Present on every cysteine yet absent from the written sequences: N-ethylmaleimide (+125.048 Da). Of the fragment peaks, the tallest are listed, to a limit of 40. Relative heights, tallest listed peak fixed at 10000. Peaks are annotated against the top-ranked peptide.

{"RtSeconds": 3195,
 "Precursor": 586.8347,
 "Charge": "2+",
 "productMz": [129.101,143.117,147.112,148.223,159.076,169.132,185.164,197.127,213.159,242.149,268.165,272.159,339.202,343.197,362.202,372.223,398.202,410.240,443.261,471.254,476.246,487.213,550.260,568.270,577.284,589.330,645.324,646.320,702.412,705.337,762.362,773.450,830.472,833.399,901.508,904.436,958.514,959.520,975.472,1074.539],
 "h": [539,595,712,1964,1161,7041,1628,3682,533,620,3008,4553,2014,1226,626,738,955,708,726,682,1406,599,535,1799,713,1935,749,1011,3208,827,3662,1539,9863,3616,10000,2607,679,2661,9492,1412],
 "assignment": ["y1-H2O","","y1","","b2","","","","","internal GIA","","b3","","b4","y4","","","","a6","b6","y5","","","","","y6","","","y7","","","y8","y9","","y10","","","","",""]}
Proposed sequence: TGIAGALLNGSAK
ID confidence: firm, 99%
Runners-up: none
Molecular formula: C50H89N15O17; Calculated monoisotopic mass: 1171.6561 Da; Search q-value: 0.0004; Residues the ladder does not order: T1-G2, G10-A12

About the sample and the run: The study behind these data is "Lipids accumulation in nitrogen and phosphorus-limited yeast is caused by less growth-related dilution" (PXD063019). The study's record names Yarrowia lipolytica and Rhodotorula toruloides. Recorded for this sample: strain: IFO0880; material: cells; method: label-free data-dependent acquisition, Orbitrap Fusion Lumos. Proteins were subjected to digestion with trypsin. Fragmentation was carried out by HCD.